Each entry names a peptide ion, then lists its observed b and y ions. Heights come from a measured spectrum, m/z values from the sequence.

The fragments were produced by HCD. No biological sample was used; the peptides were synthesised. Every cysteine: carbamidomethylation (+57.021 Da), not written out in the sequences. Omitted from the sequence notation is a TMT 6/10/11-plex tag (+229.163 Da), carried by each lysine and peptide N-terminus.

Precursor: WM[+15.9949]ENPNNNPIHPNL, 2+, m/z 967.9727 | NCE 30
[
- m/z: 246.145 Int.: 9 y2
- m/z: 343.198 Int.: 88 y3
- m/z: 416.250 Int.: 21 b1
- m/z: 480.257 Int.: 59 y4
- m/z: 563.285 Int.: 8 b2
- m/z: 690.393 Int.: 38 y6
- m/z: 692.328 Int.: 14 b3
- m/z: 796.878 Int.: 100 b11(2+)
- m/z: 804.436 Int.: 7 y7
- m/z: 806.370 Int.: 73 b4
- m/z: 902.425 Int.: 14 b13(2+)
- m/z: 903.423 Int.: 9 b5
- m/z: 1017.466 Int.: 9 b6
- m/z: 1129.575 Int.: 10 y10
- m/z: 1131.509 Int.: 18 b7
- m/z: 1245.552 Int.: 82 b8
- m/z: 1342.605 Int.: 6 b9
- m/z: 1455.689 Int.: 67 b10
- m/z: 1592.748 Int.: 10 b11
]

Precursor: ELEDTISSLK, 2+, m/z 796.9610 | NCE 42
[
- m/z: 359.213 Int.: 100 b1
- m/z: 376.276 Int.: 57 y1
- m/z: 472.297 Int.: 28 b2
- m/z: 489.360 Int.: 16 y2
- m/z: 576.392 Int.: 16 y3
- m/z: 601.339 Int.: 18 b3
- m/z: 663.424 Int.: 25 y4
- m/z: 716.366 Int.: 58 b4
- m/z: 776.508 Int.: 7 y5
- m/z: 817.414 Int.: 27 b5
- m/z: 877.556 Int.: 9 y6
- m/z: 930.498 Int.: 9 b6
- m/z: 992.583 Int.: 4 y7
- m/z: 1017.530 Int.: 7 b7
- m/z: 1104.562 Int.: 3 b8
- m/z: 1121.625 Int.: 3 y8
- m/z: 1217.646 Int.: 1 b9
- m/z: 1234.709 Int.: 3 y9
]

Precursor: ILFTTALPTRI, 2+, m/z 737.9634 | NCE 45
[
- m/z: 288.203 Int.: 7 y2
- m/z: 343.254 Int.: 100 b1
- m/z: 456.338 Int.: 63 b2
- m/z: 486.303 Int.: 27 y4
- m/z: 599.388 Int.: 7 y5
- m/z: 603.407 Int.: 33 b3
- m/z: 670.425 Int.: 5 y6
- m/z: 704.454 Int.: 22 b4
- m/z: 771.472 Int.: 6 y7
- m/z: 805.502 Int.: 29 b5
- m/z: 872.520 Int.: 7 y8
- m/z: 876.539 Int.: 22 b6
- m/z: 989.623 Int.: 4 b7
- m/z: 1019.588 Int.: 27 y9
- m/z: 1132.672 Int.: 15 y10
]

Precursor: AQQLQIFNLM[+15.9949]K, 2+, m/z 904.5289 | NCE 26
[
- m/z: 301.207 Int.: 47 b1
- m/z: 376.276 Int.: 56 y1
- m/z: 429.266 Int.: 52 b2
- m/z: 523.311 Int.: 33 y2
- m/z: 557.324 Int.: 62 b3
- m/z: 636.395 Int.: 19 y3
- m/z: 670.409 Int.: 73 b4
- m/z: 750.438 Int.: 35 y4
- m/z: 754.429 Int.: 7 y10(2+)
- m/z: 798.467 Int.: 83 b5
- m/z: 897.507 Int.: 100 y5
- m/z: 911.551 Int.: 79 b6
- m/z: 1010.591 Int.: 33 y6
- m/z: 1058.620 Int.: 39 b7
- m/z: 1138.649 Int.: 39 y7
- m/z: 1172.662 Int.: 25 b8
- m/z: 1251.733 Int.: 24 y8
- m/z: 1285.747 Int.: 32 b9
- m/z: 1379.792 Int.: 18 y9
- m/z: 1432.782 Int.: 16 b10
- m/z: 1507.850 Int.: 14 y10
]

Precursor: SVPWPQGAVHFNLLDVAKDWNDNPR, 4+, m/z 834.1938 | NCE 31
[
- m/z: 386.215 Int.: 50 y3
- m/z: 416.271 Int.: 50 b2
- m/z: 644.854 Int.: 50 b10(2+)
- m/z: 699.403 Int.: 100 b4
- m/z: 722.381 Int.: 50 y10(2+)
- m/z: 728.378 Int.: 75 y16(3+)
- m/z: 836.436 Int.: 25 y12(2+)
- m/z: 845.137 Int.: 25 b19(3+)
- m/z: 879.124 Int.: 75 y21(3+)
- m/z: 950.000 Int.: 50 y14(2+)
- m/z: 983.520 Int.: 25 b22(3+)
- m/z: 1023.534 Int.: 100 y15(2+)
- m/z: 1092.063 Int.: 75 y16(2+)
- m/z: 1151.641 Int.: 50 b9
- m/z: 1205.627 Int.: 25 y19(2+)
]